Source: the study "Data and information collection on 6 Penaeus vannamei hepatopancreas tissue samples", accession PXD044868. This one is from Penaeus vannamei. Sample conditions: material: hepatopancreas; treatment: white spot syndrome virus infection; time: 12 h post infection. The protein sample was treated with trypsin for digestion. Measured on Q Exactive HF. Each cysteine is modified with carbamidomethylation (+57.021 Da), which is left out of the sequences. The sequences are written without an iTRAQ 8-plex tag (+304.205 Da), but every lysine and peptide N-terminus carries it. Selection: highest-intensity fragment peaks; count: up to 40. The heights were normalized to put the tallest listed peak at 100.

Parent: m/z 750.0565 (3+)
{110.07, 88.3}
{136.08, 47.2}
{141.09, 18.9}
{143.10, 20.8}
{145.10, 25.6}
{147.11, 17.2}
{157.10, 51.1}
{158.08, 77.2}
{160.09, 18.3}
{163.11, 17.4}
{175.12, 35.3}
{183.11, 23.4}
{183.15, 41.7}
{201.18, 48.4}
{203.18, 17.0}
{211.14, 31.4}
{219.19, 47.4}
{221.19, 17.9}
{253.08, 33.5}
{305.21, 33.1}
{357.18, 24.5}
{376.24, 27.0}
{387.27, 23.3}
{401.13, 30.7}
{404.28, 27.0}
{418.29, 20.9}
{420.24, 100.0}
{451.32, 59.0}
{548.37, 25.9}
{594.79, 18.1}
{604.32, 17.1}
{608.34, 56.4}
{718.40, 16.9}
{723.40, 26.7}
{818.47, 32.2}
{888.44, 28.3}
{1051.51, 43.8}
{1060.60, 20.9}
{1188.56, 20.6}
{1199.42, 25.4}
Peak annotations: 110.07 = imm(H), 136.08 = imm(Y), 175.12 = y1+, 357.18 = int. QDL, 376.24 = b1+, 387.27 = y3+, 594.79 = y9++, 608.34 = b3+, 818.47 = b5+, 888.44 = y7+, 1051.51 = y8+, 1060.60 = b7+, 1188.56 = y9+
Proposed sequence: ATMPIIEHYEEQDLVR
Confidence: 99%
Formula: C92[13C]7H158N25[15N]O31S
Error: -1.6 ppm
Intensity explained: 34%
Bond coverage: 8 of 15
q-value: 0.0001
Neutral mass: 2247.148 Da
Peptide ends: one end was not made by the enzyme
Residues the ladder does not order: T2-M3, P4-I5, I6-E7, E10-D13, L14-V15